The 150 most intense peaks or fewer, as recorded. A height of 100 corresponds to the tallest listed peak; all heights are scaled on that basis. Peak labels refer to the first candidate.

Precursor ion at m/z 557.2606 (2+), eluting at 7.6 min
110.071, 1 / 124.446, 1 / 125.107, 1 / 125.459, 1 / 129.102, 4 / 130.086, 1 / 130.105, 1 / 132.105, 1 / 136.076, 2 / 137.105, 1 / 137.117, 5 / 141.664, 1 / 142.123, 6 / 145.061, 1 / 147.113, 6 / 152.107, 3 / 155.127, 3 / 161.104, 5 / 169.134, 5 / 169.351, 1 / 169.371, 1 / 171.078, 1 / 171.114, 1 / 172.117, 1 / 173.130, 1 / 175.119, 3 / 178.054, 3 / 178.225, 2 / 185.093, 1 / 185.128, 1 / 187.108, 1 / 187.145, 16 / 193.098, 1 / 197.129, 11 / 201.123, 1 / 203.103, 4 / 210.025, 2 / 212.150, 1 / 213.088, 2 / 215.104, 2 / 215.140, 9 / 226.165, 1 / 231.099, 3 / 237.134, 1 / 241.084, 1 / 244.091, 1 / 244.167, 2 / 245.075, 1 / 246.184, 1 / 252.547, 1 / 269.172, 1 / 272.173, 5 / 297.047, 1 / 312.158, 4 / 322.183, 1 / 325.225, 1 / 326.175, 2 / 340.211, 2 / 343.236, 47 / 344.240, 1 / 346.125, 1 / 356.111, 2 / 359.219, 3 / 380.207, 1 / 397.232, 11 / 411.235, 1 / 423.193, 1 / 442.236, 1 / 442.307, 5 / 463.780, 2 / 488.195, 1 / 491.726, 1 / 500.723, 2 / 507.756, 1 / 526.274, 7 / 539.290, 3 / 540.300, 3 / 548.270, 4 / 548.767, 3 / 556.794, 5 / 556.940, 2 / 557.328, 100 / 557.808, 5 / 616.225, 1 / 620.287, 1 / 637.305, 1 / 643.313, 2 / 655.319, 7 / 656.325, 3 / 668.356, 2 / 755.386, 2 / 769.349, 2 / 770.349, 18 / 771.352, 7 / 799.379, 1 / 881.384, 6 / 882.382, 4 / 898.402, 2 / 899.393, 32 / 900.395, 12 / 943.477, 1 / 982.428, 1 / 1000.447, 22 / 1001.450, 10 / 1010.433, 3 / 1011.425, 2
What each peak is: y1 at 155.127; y2 at 226.165; y3 at 340.211; y4 at 397.232; y5 at 526.274; y6 at 655.319; y7 at 770.349; y8 at 899.393; y9 at 1000.447; y9 2+ at 500.723; b2 at 215.140; y1-H2O at 137.117; y4-NH3 at 380.207; y6-H2O at 637.305; y8-H2O at 881.384; y9-H2O at 982.428; y9-H2O 2+ at 491.726; b2-H2O at 197.129; b3-H2O at 326.175; a2 at 187.145; precursor-H2O 2+ at 548.270; internal-TE-CO at 203.103; internal-TE-H2O at 213.088; internal-TE at 231.099; internal-TED at 346.125; y6 isotope at 656.325; y7 isotope at 771.352; y8-H2O isotope at 882.382; y8 isotope at 900.395; y9 isotope at 1001.450
Leading candidate: LTEDEEGNAK[Label:13C(6)15N(2)] [firm, 99%]
Modifications: a heavy SILAC label on K10 | Chemical formula: C38[13C]6H72N10[15N]2O21 | Intensity explained: 42% | Bond coverage: 9 of 9 | Source protein: Pyruvate dehydrogenase protein X component, mitochondrial (PDHX, O00330) | Residues: 451-460 | Taxon: Homo sapiens | Precursor neutral mass: 1112.507 Da

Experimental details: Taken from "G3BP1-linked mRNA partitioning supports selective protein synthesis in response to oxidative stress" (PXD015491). The sample was taken from Homo sapiens. Recorded for this sample: strain: PC-3; material: cells; extract: streptavidin pull-down of APEX-biotinylated proteins; silac mix: light empty-vector APEX control and heavy APEX-G3BP1. Protease used: trypsin. Spectra from Orbitrap Fusion Lumos, fragmentation method HCD.